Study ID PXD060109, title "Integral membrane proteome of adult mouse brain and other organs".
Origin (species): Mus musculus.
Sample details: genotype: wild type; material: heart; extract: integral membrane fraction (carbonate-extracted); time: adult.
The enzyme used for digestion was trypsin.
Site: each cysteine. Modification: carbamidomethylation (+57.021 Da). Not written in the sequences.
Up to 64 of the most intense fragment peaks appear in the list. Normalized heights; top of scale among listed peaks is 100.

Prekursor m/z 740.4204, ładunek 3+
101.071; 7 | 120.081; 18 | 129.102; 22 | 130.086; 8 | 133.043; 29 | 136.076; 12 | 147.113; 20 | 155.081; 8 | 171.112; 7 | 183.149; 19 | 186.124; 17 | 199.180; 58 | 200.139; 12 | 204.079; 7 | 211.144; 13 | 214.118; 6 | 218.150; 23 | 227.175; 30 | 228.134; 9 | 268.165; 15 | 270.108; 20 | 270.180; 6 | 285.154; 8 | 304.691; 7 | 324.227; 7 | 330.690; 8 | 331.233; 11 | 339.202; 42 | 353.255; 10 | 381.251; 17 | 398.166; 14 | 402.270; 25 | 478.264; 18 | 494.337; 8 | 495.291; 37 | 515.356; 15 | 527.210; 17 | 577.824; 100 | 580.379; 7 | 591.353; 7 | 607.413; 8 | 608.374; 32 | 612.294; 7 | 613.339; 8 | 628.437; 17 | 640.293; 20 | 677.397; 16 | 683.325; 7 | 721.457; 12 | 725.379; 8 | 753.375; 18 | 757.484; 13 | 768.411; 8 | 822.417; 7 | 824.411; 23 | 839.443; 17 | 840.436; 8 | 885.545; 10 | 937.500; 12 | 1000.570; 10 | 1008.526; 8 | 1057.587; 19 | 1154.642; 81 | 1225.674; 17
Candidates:
  LLPIGLNICAPGDQELIALAK (very strong, 99%)
Modified residues: only the fixed ones
Elemental formula: C100H171N25O29S
Theoretical neutral mass: 2218.2395 Da
Share of listed intensity explained: 72%
Protein's organism: Mus musculus
Explained peaks: y11++ 577.824, y11 1154.642, a2 199.180, int(PIGLN) 495.291, int(PIGLNI) 608.374, b2 227.175, immonium C(cam) 133.043, y4 402.270, y2 218.150, y1-H2O 129.102, int(PGD) 270.108, y1 147.113, int(PGDQEL) 640.293, y10 1057.587, int(LP-CO) 183.149, y6 628.437, int(PGDQE) 527.210, y12 1225.674, int(LPIG) 381.251, int(PIG) 268.165, y5 515.356, int(PGDQ) 398.166, int(LP) 211.144, y7 757.484, b7 721.457, y2-H2O 200.139, y3 331.233, y8 885.545, y9 1000.570, int(LN) 228.134, b6 607.413, int(PG) 155.081, y12++ 613.339, int(GLN) 285.154, b5 494.337, y1-NH3 130.086, immonium Q 101.071, int(IG) 171.112, b3 324.227